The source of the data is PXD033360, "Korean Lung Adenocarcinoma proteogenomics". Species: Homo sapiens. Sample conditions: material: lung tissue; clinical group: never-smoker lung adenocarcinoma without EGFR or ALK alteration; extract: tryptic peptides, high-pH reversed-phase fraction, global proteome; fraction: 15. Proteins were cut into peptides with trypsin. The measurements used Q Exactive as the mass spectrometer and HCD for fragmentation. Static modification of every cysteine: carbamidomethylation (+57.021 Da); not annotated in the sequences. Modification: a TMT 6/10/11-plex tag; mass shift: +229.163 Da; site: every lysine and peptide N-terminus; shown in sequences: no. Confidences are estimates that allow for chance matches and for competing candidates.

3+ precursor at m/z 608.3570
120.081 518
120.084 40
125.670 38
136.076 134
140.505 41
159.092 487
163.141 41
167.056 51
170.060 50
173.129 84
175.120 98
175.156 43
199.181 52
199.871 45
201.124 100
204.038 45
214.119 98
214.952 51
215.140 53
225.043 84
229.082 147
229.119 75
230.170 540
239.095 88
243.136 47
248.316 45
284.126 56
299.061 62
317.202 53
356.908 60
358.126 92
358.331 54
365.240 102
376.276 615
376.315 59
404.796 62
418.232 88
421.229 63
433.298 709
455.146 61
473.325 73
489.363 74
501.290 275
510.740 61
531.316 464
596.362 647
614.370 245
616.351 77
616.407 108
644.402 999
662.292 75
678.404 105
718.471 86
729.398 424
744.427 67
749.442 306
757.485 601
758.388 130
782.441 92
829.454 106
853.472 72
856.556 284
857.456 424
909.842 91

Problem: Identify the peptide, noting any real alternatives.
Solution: MGLIIVNAWYGK, probability 99%

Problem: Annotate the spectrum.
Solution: 136.08 (imm. Y), 159.09 (imm. W), 214.12 (internal VN), 230.17 (cleaved tag), 376.28 (y1), 418.23 (b2), 433.30 (y2), 531.32 (b3), 596.36 (y3), 616.41 (a4), 644.40 (b4), 757.49 (b5), 782.44 (y4), 853.47 (y5), 856.56 (b6)